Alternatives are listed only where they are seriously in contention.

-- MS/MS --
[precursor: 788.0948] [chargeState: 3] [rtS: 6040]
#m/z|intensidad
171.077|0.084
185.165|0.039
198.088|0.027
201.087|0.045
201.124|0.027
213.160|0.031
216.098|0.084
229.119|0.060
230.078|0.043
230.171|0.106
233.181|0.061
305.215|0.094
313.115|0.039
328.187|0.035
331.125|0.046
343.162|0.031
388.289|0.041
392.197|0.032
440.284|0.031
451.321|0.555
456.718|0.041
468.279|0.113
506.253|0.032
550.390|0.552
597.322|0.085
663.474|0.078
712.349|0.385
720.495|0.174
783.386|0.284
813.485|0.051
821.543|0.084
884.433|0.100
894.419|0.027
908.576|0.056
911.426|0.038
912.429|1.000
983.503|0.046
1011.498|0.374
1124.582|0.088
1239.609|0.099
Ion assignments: y1 +K[+304.2071] at 451.32 | y2 +V at 550.39 | y3 +I at 663.47 | y4 +G at 720.50 | y5 +T at 821.54 | y6 +S at 908.58 | b1 +[+304.2071]-Y at 468.28 | b2 +E at 597.32 | b3 +D at 712.35 | b4 +A at 783.39 | b5 +E at 912.43 | b6 +V at 1011.50 | b7 +L at 1124.58 | b8 +D at 1239.61 | b5-H2O at 894.42 | a1 at 440.28 | a5 at 884.43 | a6 at 983.50 | internal VL-CO at 185.17 | internal NT-H2O at 198.09 | internal AE at 201.09 | internal EV-CO at 201.12 | internal VL at 213.16 | internal NT at 216.10 | internal EV at 229.12 | internal DN at 230.08 | internal DNT-H2O at 313.12 | internal VLD at 328.19 | internal DNT at 331.13 | internal LDN at 343.16 | intact tag at 305.22
Candidate: [+304.2071]-YEDAEVLDNTSTGIVK[+304.2071]
Assignment confidence: 99%
Elemental formula: C91[13C]14H170N20[15N]4O36 | Error: +2.8 ppm | Cleavages seen: 14 of 15 | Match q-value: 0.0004 | Protein match: WD repeat-containing protein 44 (Wdr44, Q9R037) | Location: 866-881 | Taxon: Rattus norvegicus | Measured neutral mass: 2361.263 Da | Stretches of unproven order: N9-T10

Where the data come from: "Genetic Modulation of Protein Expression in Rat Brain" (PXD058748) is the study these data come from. The sample is from Rattus norvegicus. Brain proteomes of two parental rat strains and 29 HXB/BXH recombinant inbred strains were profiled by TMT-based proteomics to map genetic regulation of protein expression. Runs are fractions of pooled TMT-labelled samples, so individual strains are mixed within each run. Recorded for this sample: material: whole brain. The protease used was trypsin. Spectra were acquired by HCD fragmentation; the instrument was Orbitrap Fusion.